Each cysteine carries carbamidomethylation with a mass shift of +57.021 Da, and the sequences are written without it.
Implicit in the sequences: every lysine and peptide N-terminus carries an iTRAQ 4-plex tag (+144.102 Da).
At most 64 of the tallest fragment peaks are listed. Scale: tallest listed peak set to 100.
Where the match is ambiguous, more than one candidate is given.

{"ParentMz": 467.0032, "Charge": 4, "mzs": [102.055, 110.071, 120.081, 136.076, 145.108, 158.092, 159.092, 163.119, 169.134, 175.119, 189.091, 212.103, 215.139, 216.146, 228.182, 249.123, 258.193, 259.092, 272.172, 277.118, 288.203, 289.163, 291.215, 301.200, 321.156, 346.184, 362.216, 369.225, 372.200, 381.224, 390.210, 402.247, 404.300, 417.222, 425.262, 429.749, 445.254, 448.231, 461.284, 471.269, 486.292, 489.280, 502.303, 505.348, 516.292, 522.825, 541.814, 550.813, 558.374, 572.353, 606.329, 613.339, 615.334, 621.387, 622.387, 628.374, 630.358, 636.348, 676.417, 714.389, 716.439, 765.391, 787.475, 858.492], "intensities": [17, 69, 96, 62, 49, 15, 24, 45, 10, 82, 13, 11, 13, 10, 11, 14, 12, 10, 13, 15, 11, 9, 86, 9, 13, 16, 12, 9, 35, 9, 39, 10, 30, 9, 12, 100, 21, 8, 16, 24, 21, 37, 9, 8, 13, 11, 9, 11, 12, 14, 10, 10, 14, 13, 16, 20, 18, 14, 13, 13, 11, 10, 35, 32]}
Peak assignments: 102.06 imm(E) | 120.08 imm(F) | 145.11 cleaved tag | 158.09 y(1)-NH3 | 175.12 y(1) | 212.10 internal PN | 249.12 internal FE-CO | 259.09 internal EE | 277.12 internal FE | 289.16 b(2) | 362.22 a(3) | 372.20 b(3)-H2O | 381.22 y(5)²⁺ | 390.21 b(3) | 429.75 y(6)²⁺ | 461.28 a(4) | 471.27 b(4)-H2O | 486.29 y(7)²⁺ | 489.28 b(4) | 550.81 y(8)²⁺ | 606.33 y(9)-H2O²⁺ | 615.33 y(9)²⁺ | 636.35 b(5) | 765.39 b(6) | 858.49 y(6)
Best hit: GSTVFEELPNKAER
Certainty: 0.99
Alternative assignments: -
Elemental formula: C76[13C]6H133N21[15N]2O26
Precursor error: -5.2 ppm
Matched intensity: 49%
Cleavages seen: 9 of 13
Protein: Lactotransferrin (Ltf, P08071)
Species: Mus musculus
Observed mass: 1863.984 Da

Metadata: Taxon: Mus musculus. The sample: material: sperm; itraq mix: Cmtm4 knockout and wild type. Digestion was done with trypsin. Instrument: Q Exactive.